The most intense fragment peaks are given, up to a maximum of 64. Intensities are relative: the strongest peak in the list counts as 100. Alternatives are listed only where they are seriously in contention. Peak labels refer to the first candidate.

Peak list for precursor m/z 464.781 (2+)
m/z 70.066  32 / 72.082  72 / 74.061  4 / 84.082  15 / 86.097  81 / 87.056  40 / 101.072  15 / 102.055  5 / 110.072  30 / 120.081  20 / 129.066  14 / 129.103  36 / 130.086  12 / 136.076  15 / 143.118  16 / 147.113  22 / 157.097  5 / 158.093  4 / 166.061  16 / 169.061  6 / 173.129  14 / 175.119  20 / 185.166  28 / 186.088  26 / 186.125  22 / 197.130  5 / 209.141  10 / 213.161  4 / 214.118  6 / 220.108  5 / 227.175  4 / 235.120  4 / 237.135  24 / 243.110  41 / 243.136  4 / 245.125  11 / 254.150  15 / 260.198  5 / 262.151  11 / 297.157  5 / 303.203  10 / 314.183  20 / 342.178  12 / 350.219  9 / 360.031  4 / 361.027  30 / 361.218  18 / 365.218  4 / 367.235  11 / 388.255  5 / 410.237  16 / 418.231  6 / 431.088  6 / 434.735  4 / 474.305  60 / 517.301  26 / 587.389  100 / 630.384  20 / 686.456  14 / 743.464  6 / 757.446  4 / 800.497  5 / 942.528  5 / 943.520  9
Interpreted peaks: 175.119 [y1] | 262.151 [y2] | 361.218 [y3] | 474.305 [y4] | 587.389 [y5] | 686.456 [y6] | 800.497 [y7] | 129.066 [b2] | 243.110 [b3] | 342.178 [b4] | 158.093 [y1-NH3] | 245.125 [y2-NH3] | 101.072 [a2] | 314.183 [a4] | 185.166 [int VI-CO] | 186.088 [int AN] | 186.125 [int NV-CO] | 213.161 [int VI] | 214.118 [int NV] | 227.175 [int IL] | 72.082 [immonium V] | 86.097 [immonium L/I] | 87.056 [immonium N]
Sequences that fit:
1) GANVILVSR (0.99)
Elemental formula: C40H73N13O12
Calculated mass: 927.5502 Da
Bond coverage: 7 of 8
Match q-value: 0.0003
Protein: 3-dehydrosphinganine reductase (SMACR_06713, A0A8S8ZV99)
Taxon: Sordaria macrospora
Measured neutral mass: 927.547 Da

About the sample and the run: Sample source (organism): Sordaria macrospora. Experimental condition: material: mycelium; medium: biomalt maize medium (BMM), liquid; time: 3 days growth; extract: anti-TagRFP-T pulldown, in-gel tryptic digest. Protease used: trypsin. Instrument of acquisition: Q Exactive HF. These are deconvoluted peaks, so an ion of higher charge, the precursor included, can appear at its 1+ m/z.